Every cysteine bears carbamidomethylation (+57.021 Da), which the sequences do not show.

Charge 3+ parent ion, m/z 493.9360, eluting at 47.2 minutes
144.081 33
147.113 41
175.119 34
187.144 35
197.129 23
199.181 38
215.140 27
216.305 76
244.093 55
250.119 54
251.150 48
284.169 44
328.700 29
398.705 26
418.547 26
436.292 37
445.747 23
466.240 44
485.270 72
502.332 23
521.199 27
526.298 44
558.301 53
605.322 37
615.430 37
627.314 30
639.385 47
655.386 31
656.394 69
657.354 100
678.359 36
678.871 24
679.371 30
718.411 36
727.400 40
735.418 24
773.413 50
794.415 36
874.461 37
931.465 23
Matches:
1. ILHGEQYLELHK | 99%
Modifications: none
Molecular formula: C68H106N18O19
Mass error: -1.3 ppm
Neutral mass: 1478.786 Da
Residues the ladder does not order: H3-Q6, E9-L10
Fragment annotation: 147.113: y1 | 199.181: a2 | 284.169: y2 | 418.547: y10+++ | 526.298: y4 | 627.314: y10++ | 639.385: y5 | 678.359: b6

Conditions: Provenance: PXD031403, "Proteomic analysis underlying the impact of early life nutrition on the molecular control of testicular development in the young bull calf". The sample under study is from Bos taurus. Recorded for this sample: material: testes parenchyma. The protease here was trypsin. Instrument: Q Exactive (fragmentation by HCD).